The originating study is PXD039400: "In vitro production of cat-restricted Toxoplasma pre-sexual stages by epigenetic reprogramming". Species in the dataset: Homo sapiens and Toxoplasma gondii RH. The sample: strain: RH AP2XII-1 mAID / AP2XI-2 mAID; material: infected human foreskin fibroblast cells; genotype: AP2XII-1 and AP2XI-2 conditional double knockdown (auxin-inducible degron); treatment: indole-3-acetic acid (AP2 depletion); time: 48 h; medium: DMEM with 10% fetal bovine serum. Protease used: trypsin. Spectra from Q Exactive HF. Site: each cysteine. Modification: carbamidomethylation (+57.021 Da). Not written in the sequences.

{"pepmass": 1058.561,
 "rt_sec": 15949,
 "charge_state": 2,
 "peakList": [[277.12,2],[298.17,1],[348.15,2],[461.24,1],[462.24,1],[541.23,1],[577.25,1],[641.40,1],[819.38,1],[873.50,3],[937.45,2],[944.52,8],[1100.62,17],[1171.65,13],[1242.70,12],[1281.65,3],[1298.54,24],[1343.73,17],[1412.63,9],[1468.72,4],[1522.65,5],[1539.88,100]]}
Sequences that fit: {"SSDSSLPVTAAGVAAWQLVTR": "90%"}
Modifications: none; Formula: C92H150N26O31; Calculated monoisotopic mass: 2115.0960 Da; Backbone bonds with an ion: 7 of 20; From protein: HEAT repeat-containing protein 1 (TGRH88_050540, A0A7J6JY25); Position in protein: 2764-2784; Precursor neutral mass: 2115.107 Da
What each peak is:
mz,ion
577.25,b6
873.50,y7
944.52,y8
1100.62,y10
1171.65,y11
1242.70,y12
1343.73,y13
1539.88,y15